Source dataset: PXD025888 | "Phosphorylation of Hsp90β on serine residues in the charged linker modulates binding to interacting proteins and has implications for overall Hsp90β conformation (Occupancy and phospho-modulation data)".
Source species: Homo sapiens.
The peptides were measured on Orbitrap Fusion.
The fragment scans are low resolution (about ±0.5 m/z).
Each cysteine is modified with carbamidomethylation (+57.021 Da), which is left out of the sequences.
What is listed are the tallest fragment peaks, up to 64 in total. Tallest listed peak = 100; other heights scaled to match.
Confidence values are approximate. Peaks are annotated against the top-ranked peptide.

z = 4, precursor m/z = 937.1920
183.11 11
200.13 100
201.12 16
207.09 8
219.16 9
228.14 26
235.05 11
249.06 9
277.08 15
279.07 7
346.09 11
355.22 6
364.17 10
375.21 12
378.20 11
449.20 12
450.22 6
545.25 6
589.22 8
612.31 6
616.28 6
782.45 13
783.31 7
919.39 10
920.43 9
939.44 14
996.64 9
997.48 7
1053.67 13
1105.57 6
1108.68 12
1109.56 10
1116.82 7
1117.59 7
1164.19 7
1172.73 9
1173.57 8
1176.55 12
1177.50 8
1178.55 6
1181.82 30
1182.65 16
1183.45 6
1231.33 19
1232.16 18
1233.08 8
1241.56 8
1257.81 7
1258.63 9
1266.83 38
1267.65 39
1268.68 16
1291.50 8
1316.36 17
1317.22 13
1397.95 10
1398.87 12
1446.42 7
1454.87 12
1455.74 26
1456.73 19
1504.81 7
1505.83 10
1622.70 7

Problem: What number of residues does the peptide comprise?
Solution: Residue count: 33.

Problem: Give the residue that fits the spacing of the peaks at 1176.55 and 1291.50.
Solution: The residue matching the gap of 114.95 is aspartate (D), residue mass 115.03.

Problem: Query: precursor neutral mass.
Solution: That works out to 3744.739 Da: (m/z − 1.00728) × 4.

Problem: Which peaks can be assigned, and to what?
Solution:
355.22: y3 +AEK[Label:13C(6)15N(2)]
612.31: y5 +QE
782.45: y7 +GL
919.39: y8 +H
1105.57: y10 +GE
1176.55: y11 +A
1291.50: y12 +D
996.64: y18(2+)
1181.82: y21(2+) +EQL
1231.33: y22(2+) +V
1266.83: y23(2+) +A
1316.36: y24(2+) +V
1397.95: y25(2+) +Y
1504.81: y27(2+) +VD
228.14: b2 +NI
375.21: b3 +F
1172.73: y21-H2O(2+)
1446.42: y26-H2O(2+)
1267.65: b11-H2O
1622.70: b29-H2O(2+)
200.13: a2
783.31: y7 13C
1177.50: y11 13C
1268.68: b11-H2O 13C

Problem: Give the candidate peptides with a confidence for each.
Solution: NIFESFVDYVAVEQLDGDNK[Label:13C(6)15N(2)]YDAGEHGLQEAEK[Label:13C(6)15N(2)]
Reliability: secure, 99%
Runners-up: n/a